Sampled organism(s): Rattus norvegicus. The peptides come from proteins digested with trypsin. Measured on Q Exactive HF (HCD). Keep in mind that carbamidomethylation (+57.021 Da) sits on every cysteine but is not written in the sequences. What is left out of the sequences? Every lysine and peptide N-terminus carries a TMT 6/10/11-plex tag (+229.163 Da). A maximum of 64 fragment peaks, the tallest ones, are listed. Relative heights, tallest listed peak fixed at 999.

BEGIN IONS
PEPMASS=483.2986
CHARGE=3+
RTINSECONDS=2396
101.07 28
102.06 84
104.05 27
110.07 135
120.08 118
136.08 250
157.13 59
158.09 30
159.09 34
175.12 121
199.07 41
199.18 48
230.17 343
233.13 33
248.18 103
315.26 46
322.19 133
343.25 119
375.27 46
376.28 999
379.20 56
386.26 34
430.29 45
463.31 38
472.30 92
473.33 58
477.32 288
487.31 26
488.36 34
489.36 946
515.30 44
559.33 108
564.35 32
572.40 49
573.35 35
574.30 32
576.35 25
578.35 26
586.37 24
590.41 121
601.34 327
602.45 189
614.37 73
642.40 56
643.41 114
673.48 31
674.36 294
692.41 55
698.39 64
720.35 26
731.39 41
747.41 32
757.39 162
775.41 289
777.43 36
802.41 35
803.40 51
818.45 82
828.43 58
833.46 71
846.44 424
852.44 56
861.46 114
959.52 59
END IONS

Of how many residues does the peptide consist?
9 residues long.

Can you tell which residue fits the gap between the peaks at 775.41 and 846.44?
The distance between the peaks is 71.03, which fits the residue mass of alanine (A), 71.04.

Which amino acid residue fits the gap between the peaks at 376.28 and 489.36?
With a residue mass of 113.08, leucine or isoleucine (L/I) matches the gap of 113.08.

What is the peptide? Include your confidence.
ISEDTAILK, probability 99%

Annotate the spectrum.
376.28 -> y1, 489.36 -> y2, 602.45 -> y3, 673.48 -> y4, 343.25 -> b1, 430.29 -> b2, 559.33 -> b3, 674.36 -> b4, 775.41 -> b5, 846.44 -> b6, 959.52 -> b7, 757.39 -> b5-H2O, 828.43 -> b6-H2O, 315.26 -> a1, 747.41 -> a5, 102.06 -> Imm-E, 230.17 -> cleaved tag